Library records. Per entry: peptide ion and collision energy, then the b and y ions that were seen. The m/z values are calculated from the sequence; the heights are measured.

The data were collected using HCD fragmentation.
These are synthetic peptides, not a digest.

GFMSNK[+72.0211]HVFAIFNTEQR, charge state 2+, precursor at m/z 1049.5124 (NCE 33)
175.119 <21> <y1>
303.178 <17> <y2>
647.311 <10> <y5>
737.329 <14> <b6>
794.379 <33> <y6>
874.388 <17> <b7>
907.463 <17> <y7>
973.456 <11> <b8>
978.500 <30> <y8>
1120.524 <8> <b9>
1125.569 <100> <y9>
1191.562 <11> <b10>
1224.637 <58> <y10>
1304.646 <8> <b11>
1361.696 <49> <y11>
1561.812 <15> <y12>

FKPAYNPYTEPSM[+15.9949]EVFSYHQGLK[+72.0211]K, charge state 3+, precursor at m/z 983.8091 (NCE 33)
147.113 <51> <y1>
276.171 <41> <b2>
347.229 <71> <y2>
391.730 <29> <y6 2+>
517.334 <81> <y4>
590.311 <27> <y9 2+>
607.324 <26> <b5>
645.393 <37> <y5>
721.367 <30> <b6>
782.452 <97> <y6>
869.927 <44> <y14 2+>
1032.547 <82> <y8>
1179.616 <100> <y9>
1211.573 <35> <b10>
1278.684 <42> <y10>
1738.847 <32> <y14>

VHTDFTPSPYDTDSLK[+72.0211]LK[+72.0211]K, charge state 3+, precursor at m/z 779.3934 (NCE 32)
147.113 <77> <y1>
237.135 <44> <b2>
330.718 <5> <y4 2+>
338.182 <15> <b3>
347.229 <94> <y2>
351.166 <3> <b6 2+>
387.260 <8> <y5 2+>
399.693 <10> <b7 2+>
443.209 <1> <b8 2+>
453.209 <14> <b4>
460.313 <46> <y3>
491.735 <6> <b9 2+>
600.278 <41> <b5>
660.429 <69> <y4>
701.325 <100> <b6>
726.385 <40> <y11 2+>
769.901 <38> <y12 2+>
773.513 <16> <y5>
818.427 <27> <y13 2+>
860.545 <64> <y6>
885.410 <44> <b8>
975.572 <42> <y7>
982.463 <2> <b9>
1050.523 <1> <y17 2+>
1076.620 <42> <y8>
1095.534 <1> <b18 2+>
1191.647 <75> <y9>
1260.553 <2> <b11>
1354.710 <26> <y10>
1451.763 <16> <y11>
1538.795 <7> <y12>
1635.848 <10> <y13>